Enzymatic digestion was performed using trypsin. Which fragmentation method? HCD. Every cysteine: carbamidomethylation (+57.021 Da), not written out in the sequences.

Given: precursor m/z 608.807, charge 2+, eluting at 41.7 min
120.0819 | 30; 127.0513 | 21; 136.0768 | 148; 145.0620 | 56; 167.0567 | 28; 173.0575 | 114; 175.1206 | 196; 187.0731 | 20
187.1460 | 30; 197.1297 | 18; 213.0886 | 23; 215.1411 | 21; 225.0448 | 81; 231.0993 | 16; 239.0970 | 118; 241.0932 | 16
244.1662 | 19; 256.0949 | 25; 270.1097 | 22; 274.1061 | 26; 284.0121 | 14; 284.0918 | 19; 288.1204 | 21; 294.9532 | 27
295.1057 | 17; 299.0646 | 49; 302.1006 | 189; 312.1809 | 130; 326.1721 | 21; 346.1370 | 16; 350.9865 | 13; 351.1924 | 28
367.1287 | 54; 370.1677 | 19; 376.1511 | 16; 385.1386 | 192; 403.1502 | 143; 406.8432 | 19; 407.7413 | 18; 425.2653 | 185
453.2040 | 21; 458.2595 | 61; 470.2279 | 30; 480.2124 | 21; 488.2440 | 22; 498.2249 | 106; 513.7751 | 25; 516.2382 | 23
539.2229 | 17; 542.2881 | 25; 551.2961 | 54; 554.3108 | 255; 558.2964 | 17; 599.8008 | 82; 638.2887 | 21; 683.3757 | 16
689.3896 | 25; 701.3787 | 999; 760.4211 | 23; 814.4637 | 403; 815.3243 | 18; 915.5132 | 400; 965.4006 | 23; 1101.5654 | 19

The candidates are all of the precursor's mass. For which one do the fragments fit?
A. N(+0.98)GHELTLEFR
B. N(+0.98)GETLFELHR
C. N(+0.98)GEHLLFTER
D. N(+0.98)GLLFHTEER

N(+0.98)GETLFELHR, listed as B. Per candidate, the matched b and y ions number 4 for A, 14 for B, 7 for C and 4 for D.

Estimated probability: 99%
Fragment matches: 120.08 -> immonium F; 145.06 -> a2; 173.06 -> b2; 175.12 -> y1; 187.07 -> int(GE); 187.15 -> int(TL-CO); 197.13 -> int(TL-H2O); 213.09 -> int(ET-H2O); 215.14 -> int(TL); 231.10 -> int(ET); 270.11 -> int(GET-H2O); 274.11 -> a3; 284.09 -> b3-H2O; 288.12 -> int(GET); 302.10 -> b3; 312.18 -> y2; 351.19 -> y5^2+; 385.14 -> b4-H2O; 403.15 -> b4; 425.27 -> y3; 458.26 -> y7^2+; 498.22 -> b5-H2O; 513.78 -> y8-H2O^2+; 516.24 -> b5; 542.29 -> y9-H2O^2+; 551.30 -> y9^2+; 554.31 -> y4; 599.80 -> precursor-H2O^2+; 683.38 -> y5-H2O; 701.38 -> y5; 814.46 -> y6; 915.51 -> y7